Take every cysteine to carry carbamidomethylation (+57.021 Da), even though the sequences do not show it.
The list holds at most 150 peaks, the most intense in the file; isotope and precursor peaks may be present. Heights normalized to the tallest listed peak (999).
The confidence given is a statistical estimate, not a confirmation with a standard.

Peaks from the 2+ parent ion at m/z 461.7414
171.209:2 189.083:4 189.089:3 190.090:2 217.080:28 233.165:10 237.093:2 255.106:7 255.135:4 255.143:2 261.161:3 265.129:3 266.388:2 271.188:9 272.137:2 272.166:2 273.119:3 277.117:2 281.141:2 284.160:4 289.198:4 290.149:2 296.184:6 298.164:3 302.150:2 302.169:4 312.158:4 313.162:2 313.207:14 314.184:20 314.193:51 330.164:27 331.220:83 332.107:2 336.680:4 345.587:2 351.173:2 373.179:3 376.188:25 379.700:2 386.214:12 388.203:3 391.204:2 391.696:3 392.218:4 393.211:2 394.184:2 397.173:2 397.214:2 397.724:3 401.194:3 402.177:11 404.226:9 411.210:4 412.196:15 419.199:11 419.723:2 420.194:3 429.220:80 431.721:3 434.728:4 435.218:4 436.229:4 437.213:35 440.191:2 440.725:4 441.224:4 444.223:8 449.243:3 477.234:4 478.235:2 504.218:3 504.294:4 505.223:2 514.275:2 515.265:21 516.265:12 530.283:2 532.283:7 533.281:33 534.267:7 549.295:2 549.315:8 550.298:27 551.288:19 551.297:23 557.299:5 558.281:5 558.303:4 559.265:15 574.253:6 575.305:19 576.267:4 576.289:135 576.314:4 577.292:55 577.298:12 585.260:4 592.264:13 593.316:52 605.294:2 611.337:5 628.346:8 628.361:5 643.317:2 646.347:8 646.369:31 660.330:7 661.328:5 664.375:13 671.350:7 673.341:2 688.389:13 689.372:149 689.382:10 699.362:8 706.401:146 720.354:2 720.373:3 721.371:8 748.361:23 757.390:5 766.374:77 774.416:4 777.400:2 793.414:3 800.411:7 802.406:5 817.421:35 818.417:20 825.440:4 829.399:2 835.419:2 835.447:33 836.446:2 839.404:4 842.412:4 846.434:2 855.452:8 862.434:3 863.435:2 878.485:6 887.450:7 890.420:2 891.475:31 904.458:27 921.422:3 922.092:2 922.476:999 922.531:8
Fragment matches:
a2 189.09
b2 217.08
a3 302.17
b3-H2O 312.16
y2-H2O 313.21
y2-NH3 314.19
b3 330.16
y2 331.22
internal LFD 376.19
y3-NH3 429.22
b4 477.23
b4 M+1 478.24
b5-H2O 574.25
y4-H2O 575.31
y4-NH3 576.29
y4-NH3 M+1 577.29
b5 592.26
y4 593.32
y5-H2O 688.39
y5-NH3 689.37
y5 706.40
b6 748.36
y6-H2O 817.42
y6-H2O M+1 818.42
y6 835.45
y6 M+1 836.45
parent 922.48
Match: SELFDRR
Conf.: very strong, 99%
Mods: none | Theoretical neutral mass: 921.4668 Da | Precursor mass error: +1.5 ppm | Precursor neutral mass: 921.468 Da

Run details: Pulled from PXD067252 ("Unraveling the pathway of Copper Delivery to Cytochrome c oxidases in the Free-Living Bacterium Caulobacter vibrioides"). Sample from Caulobacter vibrioides NA1000. The sample: strain: NA1000; material: whole cells. The protein sample was treated with trypsin for digestion. Mass spectrometer used: timsTOF Pro.